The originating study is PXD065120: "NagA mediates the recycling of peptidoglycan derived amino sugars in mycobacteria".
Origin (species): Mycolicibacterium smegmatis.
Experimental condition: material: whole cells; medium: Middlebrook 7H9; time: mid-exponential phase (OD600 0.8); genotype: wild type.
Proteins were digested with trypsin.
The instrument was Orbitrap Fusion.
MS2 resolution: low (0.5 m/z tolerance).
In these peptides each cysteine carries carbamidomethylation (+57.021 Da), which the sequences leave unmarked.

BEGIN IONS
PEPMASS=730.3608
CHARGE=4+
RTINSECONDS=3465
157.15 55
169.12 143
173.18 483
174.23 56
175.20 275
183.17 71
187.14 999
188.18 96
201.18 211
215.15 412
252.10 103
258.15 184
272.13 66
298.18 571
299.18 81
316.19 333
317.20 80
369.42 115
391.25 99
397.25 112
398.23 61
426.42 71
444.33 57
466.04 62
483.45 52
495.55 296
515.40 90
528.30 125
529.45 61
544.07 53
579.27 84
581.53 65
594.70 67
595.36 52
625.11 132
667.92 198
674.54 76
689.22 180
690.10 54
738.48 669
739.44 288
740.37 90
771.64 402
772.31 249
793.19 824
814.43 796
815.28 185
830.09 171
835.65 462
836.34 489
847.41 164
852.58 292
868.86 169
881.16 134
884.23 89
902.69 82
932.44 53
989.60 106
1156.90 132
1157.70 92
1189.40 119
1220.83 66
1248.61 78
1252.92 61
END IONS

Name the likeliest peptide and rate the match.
{"DVTVGAPVDM[+15.9949]RPFAVVSGDHNPIHTDR": 0.99}

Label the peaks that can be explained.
[(157.15, "y1-H2O"), (175.20, "y1"), (187.14, "a2"), (215.15, "b2"), (298.18, "b3-H2O"), (316.19, "b3"), (391.25, "y3"), (397.25, "b4-H2O"), (444.33, "a5"), (495.55, "y8^2"), (528.30, "y4"), (579.27, "b11^2"), (581.53, "y10^2"), (625.11, "y11^2"), (674.54, "y12^2"), (689.22, "y18^3"), (738.48, "y6"), (793.19, "y21^3"), (836.34, "b16^2"), (852.58, "y7"), (868.86, "y24^3"), (989.60, "y8"), (1248.61, "y11"), (1252.92, "y23^2")]

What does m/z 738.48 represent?
The ion y6 gives the peak at m/z 738.48; it corresponds to the last 6 residues (PIHTDR), charge 1+.

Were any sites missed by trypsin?
No site was missed.